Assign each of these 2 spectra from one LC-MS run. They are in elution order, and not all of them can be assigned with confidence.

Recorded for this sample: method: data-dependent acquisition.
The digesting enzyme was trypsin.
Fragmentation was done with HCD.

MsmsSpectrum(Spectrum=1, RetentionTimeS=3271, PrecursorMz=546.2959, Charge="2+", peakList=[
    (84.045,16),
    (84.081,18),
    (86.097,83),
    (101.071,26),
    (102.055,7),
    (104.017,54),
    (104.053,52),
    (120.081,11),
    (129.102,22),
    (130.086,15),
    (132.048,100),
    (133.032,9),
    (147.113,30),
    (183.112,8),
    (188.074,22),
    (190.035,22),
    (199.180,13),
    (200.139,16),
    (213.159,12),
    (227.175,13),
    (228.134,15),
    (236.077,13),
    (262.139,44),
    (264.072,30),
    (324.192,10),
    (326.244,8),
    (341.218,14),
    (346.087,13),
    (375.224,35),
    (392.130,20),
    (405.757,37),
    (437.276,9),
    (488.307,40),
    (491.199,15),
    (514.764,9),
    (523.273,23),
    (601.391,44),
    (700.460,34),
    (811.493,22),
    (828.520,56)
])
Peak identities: no ion series assigned
Peptide matches: unidentified

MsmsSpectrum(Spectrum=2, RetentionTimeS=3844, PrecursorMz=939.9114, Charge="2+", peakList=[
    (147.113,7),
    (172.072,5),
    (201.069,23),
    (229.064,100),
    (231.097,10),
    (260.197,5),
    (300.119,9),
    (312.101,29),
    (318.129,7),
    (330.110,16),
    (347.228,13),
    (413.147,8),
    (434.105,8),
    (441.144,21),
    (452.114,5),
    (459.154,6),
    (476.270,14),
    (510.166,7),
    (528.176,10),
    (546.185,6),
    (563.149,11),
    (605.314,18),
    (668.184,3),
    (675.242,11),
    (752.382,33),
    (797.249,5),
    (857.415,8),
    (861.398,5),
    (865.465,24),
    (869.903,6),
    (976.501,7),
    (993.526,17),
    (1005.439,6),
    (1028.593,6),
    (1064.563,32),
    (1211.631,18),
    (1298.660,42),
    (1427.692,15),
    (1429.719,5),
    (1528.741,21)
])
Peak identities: no ion series assigned
Peptide matches: unassigned